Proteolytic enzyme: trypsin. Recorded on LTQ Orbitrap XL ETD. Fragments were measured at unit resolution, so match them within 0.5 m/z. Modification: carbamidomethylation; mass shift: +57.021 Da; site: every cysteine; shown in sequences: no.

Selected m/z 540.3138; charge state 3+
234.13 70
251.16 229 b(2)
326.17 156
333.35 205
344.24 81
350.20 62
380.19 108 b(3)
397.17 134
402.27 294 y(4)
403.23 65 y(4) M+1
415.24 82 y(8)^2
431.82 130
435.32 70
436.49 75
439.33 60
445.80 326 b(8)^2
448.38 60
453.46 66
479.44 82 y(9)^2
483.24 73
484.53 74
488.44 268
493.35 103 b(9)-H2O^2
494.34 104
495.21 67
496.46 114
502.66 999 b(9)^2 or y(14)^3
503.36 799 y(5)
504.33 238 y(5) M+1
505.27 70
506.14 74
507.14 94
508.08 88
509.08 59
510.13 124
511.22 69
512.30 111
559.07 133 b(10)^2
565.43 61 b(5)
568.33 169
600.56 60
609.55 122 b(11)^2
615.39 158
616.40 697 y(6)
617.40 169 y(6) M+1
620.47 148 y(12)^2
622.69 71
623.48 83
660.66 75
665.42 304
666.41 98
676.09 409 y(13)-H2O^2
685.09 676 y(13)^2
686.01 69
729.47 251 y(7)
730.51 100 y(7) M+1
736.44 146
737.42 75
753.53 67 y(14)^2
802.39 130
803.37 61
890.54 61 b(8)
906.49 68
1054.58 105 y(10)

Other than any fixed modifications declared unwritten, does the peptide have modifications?
Nope.

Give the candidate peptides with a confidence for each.
LHEGKPEVIITGLGR (0.99)

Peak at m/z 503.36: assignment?
m/z 503.36 is due to y(5), that is, the last 5 residues (TGLGR), charge 1+.

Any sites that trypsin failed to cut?
None were missed.

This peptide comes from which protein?
DNA/RNA-binding protein Alba-like domain-containing protein (C4B63_51g842c, A0A2V2V7N5), residues 33 to 47; number of other genes with the same peptide: 1.

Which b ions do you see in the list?
b2, b3, b5, b8, b10 and b11.